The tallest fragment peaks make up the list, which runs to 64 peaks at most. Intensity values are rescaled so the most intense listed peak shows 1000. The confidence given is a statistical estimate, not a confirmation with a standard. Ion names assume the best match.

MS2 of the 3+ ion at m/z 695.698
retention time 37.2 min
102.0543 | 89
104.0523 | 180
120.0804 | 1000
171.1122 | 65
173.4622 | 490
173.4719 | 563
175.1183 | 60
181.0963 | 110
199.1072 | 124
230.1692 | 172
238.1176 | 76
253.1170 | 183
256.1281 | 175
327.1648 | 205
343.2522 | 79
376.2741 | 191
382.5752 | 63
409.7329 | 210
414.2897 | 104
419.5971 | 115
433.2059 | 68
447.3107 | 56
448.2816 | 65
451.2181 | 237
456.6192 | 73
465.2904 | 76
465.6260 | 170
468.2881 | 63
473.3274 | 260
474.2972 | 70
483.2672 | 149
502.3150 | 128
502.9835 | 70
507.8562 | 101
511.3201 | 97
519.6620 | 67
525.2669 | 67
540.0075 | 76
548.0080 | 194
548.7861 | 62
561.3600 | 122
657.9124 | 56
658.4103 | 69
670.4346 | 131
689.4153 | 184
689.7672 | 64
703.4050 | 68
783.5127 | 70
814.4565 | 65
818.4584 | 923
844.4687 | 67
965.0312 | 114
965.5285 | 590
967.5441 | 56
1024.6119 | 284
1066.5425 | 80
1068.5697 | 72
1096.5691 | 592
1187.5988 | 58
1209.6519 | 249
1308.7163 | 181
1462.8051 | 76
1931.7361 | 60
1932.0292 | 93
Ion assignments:
- 253.1170: y2
- 451.2181: y4
- 343.2522: b1
- 414.2897: b2
- 561.3600: b3
- 689.4153: b4
- 818.4584: b5
- 965.5285: b6
- 1096.5691: b7
- 1209.6519: b8
- 1308.7163: b9
- 433.2059: y4-H2O
- 1068.5697: a7
- 171.1122: int(PT-CO)
- 181.0963: int(PT-H2O)
- 199.1072: int(PT)
- 238.1176: int(PSA-H2O)
- 256.1281: int(PSA)
- 327.1648: int(PSAA)
- 525.2669: int(PSAAPT)
- 102.0543: imm(E)
- 104.0523: imm(M)
- 120.0804: imm(F)
- 230.1692: intact tag
Rank 1: [TMT6plex]-LAFQEFMIVPSAAPTFS
P(correct): 99%
Calculated mass: 2084.0855 Da
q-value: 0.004
From protein: Enolase (CTHT_0067300, G0SGR6)
Residues: 164-180
Specificity: one end was not made by the enzyme

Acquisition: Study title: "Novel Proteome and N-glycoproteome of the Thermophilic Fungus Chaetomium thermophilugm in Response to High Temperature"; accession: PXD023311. Sample origin: Thermochaetoides thermophila. The peptides result from digestion with trypsin. Run on Q Exactive Plus, fragmented with HCD.